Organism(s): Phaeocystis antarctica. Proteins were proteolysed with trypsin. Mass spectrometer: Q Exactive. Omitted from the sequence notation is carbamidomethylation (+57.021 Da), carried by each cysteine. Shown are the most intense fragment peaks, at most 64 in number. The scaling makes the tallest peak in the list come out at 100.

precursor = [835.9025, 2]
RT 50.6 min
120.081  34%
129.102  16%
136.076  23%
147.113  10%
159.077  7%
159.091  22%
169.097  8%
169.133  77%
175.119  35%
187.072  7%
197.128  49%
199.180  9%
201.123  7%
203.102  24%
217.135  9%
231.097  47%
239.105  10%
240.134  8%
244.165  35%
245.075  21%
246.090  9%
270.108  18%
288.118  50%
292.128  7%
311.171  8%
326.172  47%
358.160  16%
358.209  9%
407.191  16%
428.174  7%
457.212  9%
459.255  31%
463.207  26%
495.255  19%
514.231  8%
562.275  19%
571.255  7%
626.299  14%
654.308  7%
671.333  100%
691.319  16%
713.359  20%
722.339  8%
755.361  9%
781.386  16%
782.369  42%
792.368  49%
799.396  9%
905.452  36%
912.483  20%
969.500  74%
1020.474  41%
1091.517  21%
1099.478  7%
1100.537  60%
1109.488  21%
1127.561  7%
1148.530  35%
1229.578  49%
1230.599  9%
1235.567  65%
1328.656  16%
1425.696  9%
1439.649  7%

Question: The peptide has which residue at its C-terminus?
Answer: It is lysine (K).

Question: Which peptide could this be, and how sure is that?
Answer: GGMPVEMGIQPDTNPK
Confidence: fairly high
Lower-ranked matches: none

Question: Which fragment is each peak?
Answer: y1 (147.113); y2 (244.165); y3 (358.209); y4 (459.255); y6 (671.333); y7 (799.396); y8 (912.483); y9 (969.500); y10 (1100.537); y11 (1229.578); y12 (1328.656); y13 (1425.696); y13++ (713.359); b3 (246.090); b6 (571.255); y1-H2O (129.102); y6-NH3 (654.308); y7-H2O (781.386); y7-NH3 (782.369); int PVE (326.172); int PDTN (428.174); int MPVE (457.212); int PVEMG (514.231)
Likely interfering peptide: TEGFSGADITEVCQR/2 at m/z 835.38, with y1 (175.119); b2 (231.097); b3 (288.118); y3 (463.207); y4 (562.275); y5 (691.319); y6 (792.368); y7 (905.452); y8 (1020.474); y9 (1091.517); y10 (1148.530); y11 (1235.567); y13 (1439.649)